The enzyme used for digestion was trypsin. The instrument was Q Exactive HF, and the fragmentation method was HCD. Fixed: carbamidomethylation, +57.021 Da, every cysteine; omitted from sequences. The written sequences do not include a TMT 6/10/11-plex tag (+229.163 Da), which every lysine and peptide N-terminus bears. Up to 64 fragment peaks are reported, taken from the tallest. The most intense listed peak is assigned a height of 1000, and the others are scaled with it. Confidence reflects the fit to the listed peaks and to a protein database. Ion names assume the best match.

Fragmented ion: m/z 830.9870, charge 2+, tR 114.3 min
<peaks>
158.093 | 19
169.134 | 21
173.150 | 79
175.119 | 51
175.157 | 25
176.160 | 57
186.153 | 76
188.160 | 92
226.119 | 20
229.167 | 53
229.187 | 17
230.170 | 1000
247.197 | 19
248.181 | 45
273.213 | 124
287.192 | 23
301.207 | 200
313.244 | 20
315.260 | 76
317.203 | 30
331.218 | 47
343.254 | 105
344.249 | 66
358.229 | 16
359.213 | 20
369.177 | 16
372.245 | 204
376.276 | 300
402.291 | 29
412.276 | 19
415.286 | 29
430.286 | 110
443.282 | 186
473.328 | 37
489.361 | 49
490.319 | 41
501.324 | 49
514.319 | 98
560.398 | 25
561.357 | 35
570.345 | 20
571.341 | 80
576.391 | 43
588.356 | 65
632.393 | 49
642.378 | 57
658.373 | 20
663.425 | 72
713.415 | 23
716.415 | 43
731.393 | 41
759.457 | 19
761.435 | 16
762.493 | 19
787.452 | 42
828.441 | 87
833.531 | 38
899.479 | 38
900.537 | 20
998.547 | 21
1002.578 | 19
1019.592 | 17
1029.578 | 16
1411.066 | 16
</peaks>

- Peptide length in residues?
  The peptide has 14 residues.

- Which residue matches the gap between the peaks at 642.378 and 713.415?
  The match is alanine (A): gap 71.037, residue mass 71.037.

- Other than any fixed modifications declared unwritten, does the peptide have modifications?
  No modification to report.

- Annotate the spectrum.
  y1 376.28
y2 489.36
y3 576.39
y4 663.43
y5 762.49
y6 833.53
y8 1019.59
b1 301.21
b2 372.25
b3 443.28
b4 514.32
b5 571.34
b6 642.38
b7 713.42
b8 828.44
b9 899.48
b10 998.55
a1 273.21
a2 344.25
a3 415.29
tag ion 230.17

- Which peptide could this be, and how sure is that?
  1) AAAAGAADAVSSIK, confident

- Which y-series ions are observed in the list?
  y1, y2, y3, y4, y5, y6 and y8.

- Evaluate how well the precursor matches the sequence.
  A theoretical m/z of 830.9853 puts the error at +2.0 ppm.